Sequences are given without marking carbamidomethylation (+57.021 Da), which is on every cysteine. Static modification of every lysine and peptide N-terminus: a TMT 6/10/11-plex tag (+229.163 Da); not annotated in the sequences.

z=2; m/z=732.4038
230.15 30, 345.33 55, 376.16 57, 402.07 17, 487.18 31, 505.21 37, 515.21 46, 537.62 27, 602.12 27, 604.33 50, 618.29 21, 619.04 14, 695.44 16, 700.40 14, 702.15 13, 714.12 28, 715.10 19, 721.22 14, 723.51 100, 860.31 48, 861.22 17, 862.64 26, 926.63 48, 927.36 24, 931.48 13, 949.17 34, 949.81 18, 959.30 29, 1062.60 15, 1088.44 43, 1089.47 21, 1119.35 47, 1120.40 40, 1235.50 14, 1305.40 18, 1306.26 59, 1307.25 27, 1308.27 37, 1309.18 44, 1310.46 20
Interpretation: DGLSEEVEK (confident)
Mods: only the fixed ones | Theoretical neutral mass: 1462.7921 Da | Precursor error: +0.7 ppm | Share of listed intensity explained: 60% | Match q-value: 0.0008 | Precursor neutral mass: 1462.793 Da | Residues whose order the peaks leave open: none
Matched peaks: 345.33 [b1]; 376.16 [y1]; 402.07 [b2]; 487.18 [a3]; 505.21 [y2]; 515.21 [b3]; 602.12 [b4]; 604.33 [y3]; 723.51 [p-H2O++]; 860.31 [b6]; 861.22 [b6 13C]; 862.64 [y5]; 931.48 [y6-H2O or a7]; 949.17 [y6]; 959.30 [b7]; 1062.60 [y7]; 1088.44 [b8]; 1089.47 [b8 13C]; 1119.35 [y8]; 1120.40 [y8 13C]

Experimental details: Species in the dataset: Homo sapiens and Mus musculus. The sample: material: hippocampus; tmt channels: Ubqln2 knockout and wild type littermates mixed; method: TMT10-plex SPS-MS3, Orbitrap Fusion; fraction: 5. The enzyme used for digestion was trypsin. For these spectra the fragmentation method was CID. Low-resolution MS/MS; allow 0.5 m/z on fragment masses.